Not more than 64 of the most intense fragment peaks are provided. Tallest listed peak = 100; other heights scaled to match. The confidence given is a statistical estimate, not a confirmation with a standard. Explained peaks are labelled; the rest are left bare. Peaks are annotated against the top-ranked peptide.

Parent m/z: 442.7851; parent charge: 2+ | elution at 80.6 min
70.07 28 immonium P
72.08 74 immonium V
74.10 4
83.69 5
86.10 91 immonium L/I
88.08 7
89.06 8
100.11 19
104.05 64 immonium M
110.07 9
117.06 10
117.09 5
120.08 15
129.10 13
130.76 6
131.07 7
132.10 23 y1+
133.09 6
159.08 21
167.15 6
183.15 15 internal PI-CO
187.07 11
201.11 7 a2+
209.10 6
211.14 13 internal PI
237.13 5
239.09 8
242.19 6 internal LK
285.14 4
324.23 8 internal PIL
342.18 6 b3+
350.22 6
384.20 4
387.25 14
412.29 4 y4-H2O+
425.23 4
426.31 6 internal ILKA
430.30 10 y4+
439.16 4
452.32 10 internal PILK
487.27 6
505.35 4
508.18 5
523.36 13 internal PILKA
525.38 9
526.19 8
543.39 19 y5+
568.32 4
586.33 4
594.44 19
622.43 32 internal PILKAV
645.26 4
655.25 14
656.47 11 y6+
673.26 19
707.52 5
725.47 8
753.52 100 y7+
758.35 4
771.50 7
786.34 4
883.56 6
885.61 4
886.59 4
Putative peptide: MPILKAVL
Chance of being right: 50%
Not ruled out: MPLLKAVL (50%)
I/L variants: identical fragment masses.

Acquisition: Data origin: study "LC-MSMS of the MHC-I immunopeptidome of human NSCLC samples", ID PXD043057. In terms of species, the sample is from Homo sapiens. Conditions of this sample: material: lung tumor tissue; clinical group: non-small cell lung carcinoma; extract: MHC class I immunoprecipitation (W6/32), eluted peptides. Digestion: none; peptides measured without protease treatment. The experiment used orbitrap as its mass spectrometer.